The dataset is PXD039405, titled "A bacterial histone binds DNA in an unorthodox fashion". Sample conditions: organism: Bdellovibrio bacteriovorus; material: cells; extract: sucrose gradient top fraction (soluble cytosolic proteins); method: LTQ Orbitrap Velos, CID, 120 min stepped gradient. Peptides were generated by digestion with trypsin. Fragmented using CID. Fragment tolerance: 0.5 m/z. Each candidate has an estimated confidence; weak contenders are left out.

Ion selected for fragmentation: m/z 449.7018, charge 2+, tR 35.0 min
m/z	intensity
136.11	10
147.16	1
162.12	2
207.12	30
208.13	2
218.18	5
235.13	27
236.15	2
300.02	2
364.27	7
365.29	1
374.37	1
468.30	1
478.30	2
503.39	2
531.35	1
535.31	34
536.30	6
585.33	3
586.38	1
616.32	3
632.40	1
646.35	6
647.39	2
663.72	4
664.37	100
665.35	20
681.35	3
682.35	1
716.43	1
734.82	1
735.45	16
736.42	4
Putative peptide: YAEGMEAK
Posterior probability: 99%
PTMs: none
Elemental formula: C38H59N9O14S
Source protein: Large ribosomal subunit protein bL9 (rplI, Q6MRP1)
Location: 132-139
Neutral mass: 897.389 Da
Residues whose order the peaks leave open: M5-E6
Assigned peaks: y1 147.16, y2 218.18, y4 478.30, y5 535.31, y6 664.37, y7 735.45, b2 235.13, b3 364.27, b6 681.35, y6-H2O 646.35, a2 207.12, b3 isotope 365.29, y5 isotope 536.30, y6 isotope 665.35, b6 isotope 682.35, y7 isotope 736.42